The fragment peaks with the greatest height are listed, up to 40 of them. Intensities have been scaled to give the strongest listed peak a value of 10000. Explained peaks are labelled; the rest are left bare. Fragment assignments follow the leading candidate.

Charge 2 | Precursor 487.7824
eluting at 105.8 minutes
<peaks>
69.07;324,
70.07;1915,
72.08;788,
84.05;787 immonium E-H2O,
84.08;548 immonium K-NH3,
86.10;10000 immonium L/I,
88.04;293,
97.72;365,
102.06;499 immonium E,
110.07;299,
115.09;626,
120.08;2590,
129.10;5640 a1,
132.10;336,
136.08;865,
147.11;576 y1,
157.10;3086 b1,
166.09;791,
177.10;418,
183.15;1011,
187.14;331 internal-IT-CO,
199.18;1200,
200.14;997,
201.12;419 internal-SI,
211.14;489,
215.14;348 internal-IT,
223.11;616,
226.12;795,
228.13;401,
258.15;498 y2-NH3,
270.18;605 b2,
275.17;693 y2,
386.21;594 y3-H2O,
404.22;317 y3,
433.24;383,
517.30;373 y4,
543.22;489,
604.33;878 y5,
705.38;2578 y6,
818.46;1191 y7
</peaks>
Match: (carb)-IITSIEQK (prob. 90%)
Modified residues: carbamylation on the N-terminus
Calculated mass: 973.5444 Da
Error: +6.0 ppm
Matched intensity: 65%
Bonds covered: 7 of 7
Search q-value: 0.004
From protein: 14-3-3 domain-containing protein (NEMVEDRAFT_v1g104509, A7S4S2)
Residues: 62-69
Species: Nematostella vectensis
Measured neutral mass: 973.550 Da
Order not fixed by the main ion series: none

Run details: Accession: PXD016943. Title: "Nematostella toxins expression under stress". Taxon: Nematostella vectensis. Conditions of this sample: material: whole polyps (3 females pooled); strain: North Carolina population; treatment: control (20 °C, normal conditions). Peptides were produced with trypsin as the protease. The spectra come from Q Exactive, and fragmentation was by HCD.